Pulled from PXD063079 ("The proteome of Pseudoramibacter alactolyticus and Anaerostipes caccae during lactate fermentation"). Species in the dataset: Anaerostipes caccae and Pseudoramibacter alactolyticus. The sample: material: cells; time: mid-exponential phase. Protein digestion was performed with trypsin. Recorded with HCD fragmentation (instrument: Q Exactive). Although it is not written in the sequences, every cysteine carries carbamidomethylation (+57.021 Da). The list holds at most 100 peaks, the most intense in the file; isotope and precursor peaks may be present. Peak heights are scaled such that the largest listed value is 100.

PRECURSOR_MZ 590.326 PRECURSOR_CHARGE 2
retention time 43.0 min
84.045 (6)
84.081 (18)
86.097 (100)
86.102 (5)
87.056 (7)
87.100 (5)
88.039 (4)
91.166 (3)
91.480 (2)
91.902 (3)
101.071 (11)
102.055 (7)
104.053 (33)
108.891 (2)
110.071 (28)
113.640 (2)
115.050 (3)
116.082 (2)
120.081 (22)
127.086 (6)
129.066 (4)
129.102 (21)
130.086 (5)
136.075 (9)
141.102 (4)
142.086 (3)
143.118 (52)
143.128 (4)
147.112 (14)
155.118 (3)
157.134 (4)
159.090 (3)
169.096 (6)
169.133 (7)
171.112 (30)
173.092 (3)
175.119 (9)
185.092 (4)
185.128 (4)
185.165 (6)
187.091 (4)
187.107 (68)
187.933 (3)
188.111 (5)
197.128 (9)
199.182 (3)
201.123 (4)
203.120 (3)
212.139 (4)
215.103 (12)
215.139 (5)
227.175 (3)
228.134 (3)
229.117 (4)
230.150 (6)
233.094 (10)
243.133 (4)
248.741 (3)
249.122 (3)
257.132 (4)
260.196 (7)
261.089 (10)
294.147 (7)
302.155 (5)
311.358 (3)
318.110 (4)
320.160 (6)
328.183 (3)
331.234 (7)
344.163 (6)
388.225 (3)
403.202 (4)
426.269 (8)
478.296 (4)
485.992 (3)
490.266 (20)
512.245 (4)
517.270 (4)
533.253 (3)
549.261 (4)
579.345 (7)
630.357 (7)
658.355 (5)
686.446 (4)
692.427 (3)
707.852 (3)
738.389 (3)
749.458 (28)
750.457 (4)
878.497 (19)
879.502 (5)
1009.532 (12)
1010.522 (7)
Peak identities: {"84.05": "Imm-E-H2O", "84.08": "Imm-K-NH3", "86.10": "Imm-L/I", "87.10": "Imm-L/I isotope", "102.06": "Imm-E", "104.05": "Imm-M", "120.08": "Imm-F", "129.10": "y1-H2O", "130.09": "y1-NH3", "143.12": "a2", "147.11": "y1", "157.13": "int. AL-CO", "171.11": "b2", "185.13": "int. AL", "197.13": "int. IT-H2O", "215.14": "int. IT", "233.09": "int. ME-CO", "249.12": "int. TF", "260.20": "y2", "261.09": "int. ME", "302.16": "b3", "318.11": "int. MEG", "320.16": "int. TFA", "331.23": "y3", "478.30": "y4", "579.35": "y5", "692.43": "y6", "749.46": "y7", "750.46": "y7 isotope", "878.50": "y8", "879.50": "y8 isotope", "1009.53": "y9"}
Proposed sequence: AVMEGITFALK (0.99)
Mods: none | Molecular formula: C54H90N12O15S | Source protein: Xylulose kinase (xylB, E6MJL9) | Protein positions: 394-404 | Species: Pseudoramibacter alactolyticus | Order taken from the database: A1-V2